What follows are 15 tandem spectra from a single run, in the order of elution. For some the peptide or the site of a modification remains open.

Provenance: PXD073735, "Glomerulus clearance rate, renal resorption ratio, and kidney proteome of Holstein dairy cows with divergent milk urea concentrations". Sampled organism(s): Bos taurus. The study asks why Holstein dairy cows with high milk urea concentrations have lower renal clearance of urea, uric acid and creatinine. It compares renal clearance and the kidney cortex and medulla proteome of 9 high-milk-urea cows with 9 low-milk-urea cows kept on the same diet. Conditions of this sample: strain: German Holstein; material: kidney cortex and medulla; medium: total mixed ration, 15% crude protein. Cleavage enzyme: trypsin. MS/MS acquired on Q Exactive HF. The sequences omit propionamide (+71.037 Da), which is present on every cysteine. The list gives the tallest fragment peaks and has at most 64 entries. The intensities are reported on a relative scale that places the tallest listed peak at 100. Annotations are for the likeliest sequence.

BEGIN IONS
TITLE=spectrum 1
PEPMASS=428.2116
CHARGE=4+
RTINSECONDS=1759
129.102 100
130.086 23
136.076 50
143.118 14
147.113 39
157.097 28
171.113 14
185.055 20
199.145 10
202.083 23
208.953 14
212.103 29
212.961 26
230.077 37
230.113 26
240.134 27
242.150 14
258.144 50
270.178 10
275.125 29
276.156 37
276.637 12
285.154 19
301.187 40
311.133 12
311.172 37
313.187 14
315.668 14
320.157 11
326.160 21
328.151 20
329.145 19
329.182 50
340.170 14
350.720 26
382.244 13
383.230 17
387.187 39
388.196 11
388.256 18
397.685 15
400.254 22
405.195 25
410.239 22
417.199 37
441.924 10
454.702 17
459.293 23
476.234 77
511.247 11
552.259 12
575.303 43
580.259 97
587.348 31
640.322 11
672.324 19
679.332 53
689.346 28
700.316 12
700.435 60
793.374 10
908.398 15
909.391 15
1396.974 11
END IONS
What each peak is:
147.113	y1
276.156	y2
405.195	y3
476.234	y4
575.303	y5
689.346	y6
275.125	b2
417.199	b4
580.259	b5
679.332	b6
340.170	b6++
793.374	b7
908.398	b8
454.702	b8++
511.247	b9++
129.102	y1-H2O
130.086	y1-NH3
258.144	y2-H2O
387.187	y3-H2O
672.324	y6-NH3
328.151	b3-H2O
143.118	internal-VA-CO
171.113	internal-VA
202.083	internal-NN(deam)-CO
230.077	internal-NN(deam)
285.154	internal-NVA
329.145	internal-VNN(deam)
136.076	imm(Y)
Ranked matches:
1. HHAAYVNN(deam)LNVAEEK, probability 0.50
2. HHAAYVN(deam)NLNVAEEK, probability 0.45
Same sequence; the site is what is uncertain.
Precursor neutral mass: 1708.817 Da

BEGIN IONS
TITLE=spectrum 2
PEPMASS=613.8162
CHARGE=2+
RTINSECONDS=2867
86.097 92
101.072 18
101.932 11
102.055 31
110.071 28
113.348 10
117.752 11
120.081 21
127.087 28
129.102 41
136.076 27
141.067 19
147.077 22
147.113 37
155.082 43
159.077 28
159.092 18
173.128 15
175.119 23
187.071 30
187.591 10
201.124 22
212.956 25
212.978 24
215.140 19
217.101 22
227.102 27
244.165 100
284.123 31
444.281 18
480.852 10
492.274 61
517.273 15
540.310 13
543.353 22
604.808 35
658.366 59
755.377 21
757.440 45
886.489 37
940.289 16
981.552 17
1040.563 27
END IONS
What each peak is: -
Ranked matches: not identified
Precursor neutral mass: 1225.618 Da

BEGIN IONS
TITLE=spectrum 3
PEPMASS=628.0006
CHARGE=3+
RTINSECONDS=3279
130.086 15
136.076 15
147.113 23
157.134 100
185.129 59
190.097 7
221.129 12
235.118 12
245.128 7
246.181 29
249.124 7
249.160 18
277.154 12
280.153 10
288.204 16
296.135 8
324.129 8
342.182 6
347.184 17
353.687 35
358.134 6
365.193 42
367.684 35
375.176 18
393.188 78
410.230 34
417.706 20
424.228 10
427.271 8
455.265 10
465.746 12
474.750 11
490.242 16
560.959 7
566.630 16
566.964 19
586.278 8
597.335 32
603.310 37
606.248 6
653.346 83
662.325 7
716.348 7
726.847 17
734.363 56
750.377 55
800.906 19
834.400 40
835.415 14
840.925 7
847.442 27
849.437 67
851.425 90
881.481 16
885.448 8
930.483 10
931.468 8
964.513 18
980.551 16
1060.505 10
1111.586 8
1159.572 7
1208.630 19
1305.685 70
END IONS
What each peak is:
147.113	y1
246.181	y2
603.310	y5
750.377	y6
851.425	y7
964.513	y8
1111.586	y9
1208.630	y10
1305.685	y11
653.346	y11++
800.906	y14++
849.437	y15++
566.630	y15+++
185.129	b2
130.086	y1-NH3
586.278	y5-NH3
834.400	y7-NH3
417.706	y7-NH3++
840.925	y15-NH3++
280.153	b6-H2O++
157.134	a2
221.129	internal-TF-CO
235.118	internal-HP
245.128	internal-PF
249.124	internal-TF
296.135	internal-GTH
342.182	internal-PPF
358.134	internal-NNE
393.188	internal-PGTH
455.265	internal-PPFI
490.242	internal-PGTHP
566.964	y15+++ 13C
Ranked matches:
1. LAPGTHPPFITFNNEVK, probability 0.99
Modified residues: none | Formula: C88H132N22O24 | Precursor error: +0.8 ppm | Bond coverage: 11 of 16 | Precursor neutral mass: 1880.980 Da

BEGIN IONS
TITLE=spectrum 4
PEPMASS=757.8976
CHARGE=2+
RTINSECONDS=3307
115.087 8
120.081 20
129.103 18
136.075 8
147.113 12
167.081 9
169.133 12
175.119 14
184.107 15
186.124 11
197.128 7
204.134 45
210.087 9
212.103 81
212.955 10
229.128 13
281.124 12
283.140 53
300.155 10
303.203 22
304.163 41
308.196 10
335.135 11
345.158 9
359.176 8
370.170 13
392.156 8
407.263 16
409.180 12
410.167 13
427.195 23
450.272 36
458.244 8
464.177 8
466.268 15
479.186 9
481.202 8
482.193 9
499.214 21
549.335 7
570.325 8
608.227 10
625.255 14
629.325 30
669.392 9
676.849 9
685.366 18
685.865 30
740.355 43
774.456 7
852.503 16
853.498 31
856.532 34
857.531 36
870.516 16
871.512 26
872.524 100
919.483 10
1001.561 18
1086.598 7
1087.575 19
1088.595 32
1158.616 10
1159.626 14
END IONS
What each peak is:
147.113	y1
204.134	y2
303.203	y3
450.272	y4
549.335	y5
872.524	y8
1001.561	y9
1088.595	y10
1159.626	y11
685.865	y13++
427.195	b5
129.103	y1-H2O
186.124	y2-H2O
409.180	b5-H2O
410.167	b5-NH3
625.255	b7-H2O
283.140	internal-PNA
304.163	internal-FVG
370.170	internal-SPNA
499.214	internal-PNASE
570.325	internal-P(ox)PLVF
669.392	internal-P(ox)PLVFV
120.081	imm(F)
Ranked matches:
1. GSPNASEP(ox)PLVFVGK, probability 0.35
2. GSPNASEPP(ox)LVFVGK, probability 0.35
Same sequence; the site is what is uncertain.
Precursor neutral mass: 1513.781 Da

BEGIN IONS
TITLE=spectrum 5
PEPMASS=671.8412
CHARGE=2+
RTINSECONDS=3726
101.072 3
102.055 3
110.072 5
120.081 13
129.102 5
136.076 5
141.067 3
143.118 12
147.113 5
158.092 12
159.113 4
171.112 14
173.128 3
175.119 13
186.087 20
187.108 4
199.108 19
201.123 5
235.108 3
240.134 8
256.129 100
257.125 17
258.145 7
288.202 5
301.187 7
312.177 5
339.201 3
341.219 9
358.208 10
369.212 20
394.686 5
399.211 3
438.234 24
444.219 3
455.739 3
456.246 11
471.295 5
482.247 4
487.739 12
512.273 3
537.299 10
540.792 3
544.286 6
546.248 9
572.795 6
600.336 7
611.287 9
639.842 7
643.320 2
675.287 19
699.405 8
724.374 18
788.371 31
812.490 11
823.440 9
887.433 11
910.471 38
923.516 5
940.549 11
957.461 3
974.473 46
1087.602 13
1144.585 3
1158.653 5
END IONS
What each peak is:
175.119	y1
312.177	y2
399.211	y3
546.248	y4
675.287	y5
788.371	y6
394.686	y6++
887.433	y7
444.219	y7++
974.473	y8
487.739	y8++
544.286	y9++
1144.585	y10
572.795	y10++
199.108	b2
256.129	b3
369.212	b4
456.246	b5
158.092	y1-NH3
482.247	y4-CH4SO
611.287	y5-CH4SO
724.374	y6-CH4SO
823.440	y7-CH4SO
910.471	y8-CH4SO
455.739	y8-CH4SO++
540.792	y10-CH4SO++
438.234	b5-H2O
537.299	b6-H2O
171.112	a2
341.219	a4
639.842	prec-CH4SO++
159.113	internal-SV-CO
173.128	internal-IS-CO
187.108	internal-SV
201.123	internal-IS
240.134	internal-GIS-H2O
258.145	internal-GIS
102.055	imm(E)
110.072	imm(H)
Ranked matches:
1. (fo)-GIGISVLEM(ox)SHR, probability 0.85
Modified residues: formylation on the N-terminus and oxidation on M9 | Formula: C56H95N17O19S | Precursor error: -2.4 ppm | Bond coverage: 10 of 11 | Precursor neutral mass: 1341.668 Da

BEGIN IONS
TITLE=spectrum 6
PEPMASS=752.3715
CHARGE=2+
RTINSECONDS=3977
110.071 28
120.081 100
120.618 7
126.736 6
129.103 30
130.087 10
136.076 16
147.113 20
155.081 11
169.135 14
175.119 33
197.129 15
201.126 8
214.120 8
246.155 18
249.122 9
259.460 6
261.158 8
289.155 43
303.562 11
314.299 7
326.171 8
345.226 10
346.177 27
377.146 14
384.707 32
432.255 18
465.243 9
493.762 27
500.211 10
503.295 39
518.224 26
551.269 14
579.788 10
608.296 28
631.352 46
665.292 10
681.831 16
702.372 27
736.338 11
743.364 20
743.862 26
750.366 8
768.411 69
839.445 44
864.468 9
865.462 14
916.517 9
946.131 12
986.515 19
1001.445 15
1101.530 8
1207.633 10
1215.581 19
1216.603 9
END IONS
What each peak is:
175.119	y1
246.155	y2
345.226	y3
432.255	y4
503.295	y5
631.352	y6
768.411	y7
384.707	y7++
839.445	y8
986.515	y9
493.762	y9++
1101.530	y10
551.269	y10++
579.788	y11++
1215.581	y12
608.296	y12++
681.831	y13++
289.155	b2
346.177	b3
518.224	b5
665.292	b6
736.338	b7
1001.445	b9
500.211	b5-H2O
261.158	a2
743.364	prec-H2O++
743.862	prec-NH3++
377.146	internal-FGGD
110.071	imm(H)
120.081	imm(F)
Ranked matches:
1. (fo)-LFGGDFAHQASVAR, probability 0.90
Modified residues: formylation on the N-terminus | Formula: C67H98N20O20 | Precursor error: +1.2 ppm | Bond coverage: 13 of 13 | Precursor neutral mass: 1502.728 Da

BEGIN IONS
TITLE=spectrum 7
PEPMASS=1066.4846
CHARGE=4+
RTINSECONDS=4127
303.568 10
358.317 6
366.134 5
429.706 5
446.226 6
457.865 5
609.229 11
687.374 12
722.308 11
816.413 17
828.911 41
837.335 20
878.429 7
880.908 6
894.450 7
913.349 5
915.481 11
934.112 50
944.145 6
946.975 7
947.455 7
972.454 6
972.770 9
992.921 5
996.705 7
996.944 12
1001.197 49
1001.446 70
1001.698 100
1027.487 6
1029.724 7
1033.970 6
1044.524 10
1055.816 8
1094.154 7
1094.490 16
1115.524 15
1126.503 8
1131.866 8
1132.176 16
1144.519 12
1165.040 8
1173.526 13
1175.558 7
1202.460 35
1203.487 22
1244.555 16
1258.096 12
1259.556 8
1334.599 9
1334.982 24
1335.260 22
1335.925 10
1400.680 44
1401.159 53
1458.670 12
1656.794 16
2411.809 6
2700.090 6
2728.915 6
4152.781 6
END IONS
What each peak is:
687.374	y7
816.413	y8
915.481	y9
1044.524	y10
1656.794	y16
828.911	y16++
946.975	y18++
1115.524	y20++
1258.096	y23++
1400.680	y26++
934.112	y26+++
972.454	y27+++
1055.816	y29+++
1094.154	y30+++
1131.866	y31+++
1334.599	y36+++
1001.197	y36++++
1027.487	y10-NH3
609.229	internal-PCSSY
1001.446	y36++++ 13C
1001.698	y36++++ 13C2
1094.490	y30+++ 13C
Ranked matches:
1. FLPCSSYLDSYDPSTGEVYCHVPNSGKEEVEAAVEAAR picked at isotope +1, probability 0.90
Modified residues: only the fixed ones | Formula: C185H277N47O65S2 | Bond coverage: 14 of 37 | Precursor neutral mass: 4261.909 Da (M+1 peak)

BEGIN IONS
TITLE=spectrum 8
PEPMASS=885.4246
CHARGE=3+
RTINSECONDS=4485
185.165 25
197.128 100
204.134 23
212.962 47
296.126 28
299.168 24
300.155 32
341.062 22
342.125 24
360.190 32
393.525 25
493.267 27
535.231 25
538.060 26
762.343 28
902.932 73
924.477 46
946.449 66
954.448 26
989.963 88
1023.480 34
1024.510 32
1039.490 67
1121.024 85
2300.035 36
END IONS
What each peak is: -
Ranked matches: not identified
Precursor neutral mass: 2653.252 Da

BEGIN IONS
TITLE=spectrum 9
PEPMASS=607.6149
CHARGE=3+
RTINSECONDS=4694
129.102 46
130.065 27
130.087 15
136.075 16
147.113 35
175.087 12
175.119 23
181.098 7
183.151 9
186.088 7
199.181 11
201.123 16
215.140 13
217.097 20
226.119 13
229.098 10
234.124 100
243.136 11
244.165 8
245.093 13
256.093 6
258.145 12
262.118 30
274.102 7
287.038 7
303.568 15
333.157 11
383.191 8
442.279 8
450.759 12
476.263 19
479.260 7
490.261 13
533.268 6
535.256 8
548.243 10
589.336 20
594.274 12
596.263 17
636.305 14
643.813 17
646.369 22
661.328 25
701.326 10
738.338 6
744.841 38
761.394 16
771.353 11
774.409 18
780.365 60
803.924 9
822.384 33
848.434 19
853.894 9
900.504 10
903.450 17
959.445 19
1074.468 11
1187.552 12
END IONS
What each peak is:
147.113	y1
535.256	y4
636.305	y5
822.384	y6
959.445	y7
1074.468	y8
1187.552	y9
594.274	y9++
643.813	y10++
701.326	y11++
744.841	y12++
780.365	y13++
853.894	y14++
262.118	b2
333.157	b3
129.102	y1-H2O
130.087	y1-NH3
258.145	y2-H2O
771.353	y13-H2O++
245.093	b2-NH3
234.124	a2
256.093	internal-ASD-H2O
274.102	internal-ASD
Ranked matches:
1. NFASDVLDHWTQMEK, probability 0.99
Modified residues: none | Formula: C80H117N21O26S | Precursor error: +1.6 ppm | Bond coverage: 12 of 14 | Precursor neutral mass: 1819.823 Da

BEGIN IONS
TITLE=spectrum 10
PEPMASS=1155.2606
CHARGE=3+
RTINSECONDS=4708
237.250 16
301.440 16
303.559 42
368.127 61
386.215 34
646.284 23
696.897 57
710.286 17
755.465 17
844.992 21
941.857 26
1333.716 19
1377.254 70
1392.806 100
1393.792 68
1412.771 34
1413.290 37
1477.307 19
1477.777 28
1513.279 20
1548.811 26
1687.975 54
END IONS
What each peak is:
386.215	y4
755.465	y7
1392.806	y13
696.897	y13++
1687.975	y16
1377.254	y27++
1412.771	y28++
1477.307	y29++
368.127	b3
710.286	b7
646.284	b7-CH4SO
Ranked matches:
1. M(ox)GYAAEAPYDAIHVGAAAPVVPQALIDQLKPGGR picked at isotope +1, probability 0.55
Precursor neutral mass: 3462.760 Da (M+1 peak)

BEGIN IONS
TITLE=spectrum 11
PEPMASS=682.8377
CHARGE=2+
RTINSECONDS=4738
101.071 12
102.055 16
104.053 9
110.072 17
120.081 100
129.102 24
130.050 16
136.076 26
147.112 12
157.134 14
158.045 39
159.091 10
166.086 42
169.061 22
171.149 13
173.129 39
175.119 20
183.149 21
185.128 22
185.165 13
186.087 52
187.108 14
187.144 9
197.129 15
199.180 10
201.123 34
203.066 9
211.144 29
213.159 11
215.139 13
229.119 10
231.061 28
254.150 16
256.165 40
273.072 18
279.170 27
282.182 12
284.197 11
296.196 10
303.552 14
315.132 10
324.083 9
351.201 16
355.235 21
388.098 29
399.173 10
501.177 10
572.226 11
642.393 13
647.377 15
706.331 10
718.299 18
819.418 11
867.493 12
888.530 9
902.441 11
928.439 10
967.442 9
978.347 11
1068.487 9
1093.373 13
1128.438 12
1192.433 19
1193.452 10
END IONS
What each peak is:
166.086	y1
279.170	y2
647.377	y6
186.087	b2
315.132	b3
718.299	b7
928.439	b9
169.061	b2-NH3
1068.487	b11-H2O
282.182	internal-PIA
101.071	imm(Q)
102.055	imm(E)
120.081	imm(F)
Ranked matches:
1. GQETSTNPIASIF, probability 0.99
Modified residues: none | Formula: C59H93N15O22 | Precursor error: -0.8 ppm | Bond coverage: 6 of 12 | Precursor neutral mass: 1363.661 Da

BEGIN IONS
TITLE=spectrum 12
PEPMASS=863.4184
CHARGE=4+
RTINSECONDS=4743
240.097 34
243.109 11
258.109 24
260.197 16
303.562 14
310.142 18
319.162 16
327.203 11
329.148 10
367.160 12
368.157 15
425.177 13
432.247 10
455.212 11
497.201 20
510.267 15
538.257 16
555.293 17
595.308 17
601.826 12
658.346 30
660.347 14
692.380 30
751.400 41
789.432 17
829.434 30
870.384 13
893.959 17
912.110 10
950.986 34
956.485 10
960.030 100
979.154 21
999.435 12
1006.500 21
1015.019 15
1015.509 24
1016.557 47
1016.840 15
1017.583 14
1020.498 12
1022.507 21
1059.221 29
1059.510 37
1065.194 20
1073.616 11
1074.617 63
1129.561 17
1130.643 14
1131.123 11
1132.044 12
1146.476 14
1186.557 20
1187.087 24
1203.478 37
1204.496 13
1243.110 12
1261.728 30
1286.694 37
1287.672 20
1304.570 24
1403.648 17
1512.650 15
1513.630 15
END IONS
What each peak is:
260.197	y2
789.432	y7
829.434	y14++
893.959	y15++
950.986	y16++
1015.509	y17++
1129.561	y19++
1187.087	y20++
1022.507	y26+++
1065.194	y27+++
258.109	b2
1006.500	y17-H2O++
240.097	b2-H2O
368.157	b3-H2O
497.201	b4-H2O
1304.570	b11-H2O
1403.648	b12-H2O
329.148	internal-QEA
Ranked matches:
1. EQQEAIEHIDEVQ(deam)NEIDRLNEQASEEILK, probability 0.65
2. EQQEAIEHIDEVQN(deam)EIDRLNEQASEEILK, probability 0.15
3. EQQEAIEHIDEVQNEIDRLNEQASEEILK picked at isotope +1, probability 0.10
Precursor neutral mass: 3449.644 Da

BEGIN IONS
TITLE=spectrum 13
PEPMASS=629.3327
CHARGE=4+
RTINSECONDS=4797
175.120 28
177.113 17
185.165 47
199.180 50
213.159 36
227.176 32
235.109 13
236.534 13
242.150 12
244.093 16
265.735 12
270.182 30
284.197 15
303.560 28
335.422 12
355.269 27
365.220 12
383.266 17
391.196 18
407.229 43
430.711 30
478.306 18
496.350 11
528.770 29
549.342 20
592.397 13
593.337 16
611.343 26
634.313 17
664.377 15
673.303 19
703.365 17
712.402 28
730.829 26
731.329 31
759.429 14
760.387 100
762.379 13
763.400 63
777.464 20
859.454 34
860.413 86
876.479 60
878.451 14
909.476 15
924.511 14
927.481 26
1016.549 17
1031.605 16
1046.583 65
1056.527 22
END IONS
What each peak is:
175.120	y1
391.196	y3
634.313	y5
860.413	y7
430.711	y7++
1056.527	y9
528.770	y9++
673.303	y12++
730.829	y13++
762.379	y21+++
227.176	b2
478.306	b5
199.180	a2
284.197	internal-GLL
365.220	internal-LPPG
549.342	internal-PPGLLA
731.329	y13++ 13C
Ranked matches:
1. ILPPGLLAYLDSSDPVPEKDTDR picked at isotope +3, probability 0.90
Modified residues: none | Formula: C112H179N27O38 | Bond coverage: 9 of 22 | Precursor neutral mass: 2513.302 Da (M+3 peak)

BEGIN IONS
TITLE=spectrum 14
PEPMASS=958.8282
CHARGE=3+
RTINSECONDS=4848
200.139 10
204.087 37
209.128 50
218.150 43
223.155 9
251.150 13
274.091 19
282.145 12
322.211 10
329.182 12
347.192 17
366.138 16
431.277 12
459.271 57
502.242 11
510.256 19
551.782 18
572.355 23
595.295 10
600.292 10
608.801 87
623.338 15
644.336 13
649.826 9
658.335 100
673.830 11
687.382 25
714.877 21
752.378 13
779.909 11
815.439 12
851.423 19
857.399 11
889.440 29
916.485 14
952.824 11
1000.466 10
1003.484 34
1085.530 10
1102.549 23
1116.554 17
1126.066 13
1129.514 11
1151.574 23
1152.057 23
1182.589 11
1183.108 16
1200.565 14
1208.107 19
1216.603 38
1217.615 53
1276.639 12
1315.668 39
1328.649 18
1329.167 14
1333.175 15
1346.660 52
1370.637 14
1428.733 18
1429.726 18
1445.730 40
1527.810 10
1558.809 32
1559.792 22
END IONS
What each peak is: -
Ranked matches: unknown
Precursor neutral mass: 2873.463 Da

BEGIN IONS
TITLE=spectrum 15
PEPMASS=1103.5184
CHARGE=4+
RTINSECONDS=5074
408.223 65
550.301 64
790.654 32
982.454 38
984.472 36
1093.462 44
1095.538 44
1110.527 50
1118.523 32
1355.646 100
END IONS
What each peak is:
408.223	y3
550.301	y5
982.454	y9
1110.527	y10
1355.646	y12-NH3
Ranked matches:
1. LQIQCVVEDDKVGTDM(ox)LEEQITAFDEYVQSMDVAAFNK picked at isotope +2, probability 0.55
Precursor neutral mass: 4410.044 Da (M+2 peak)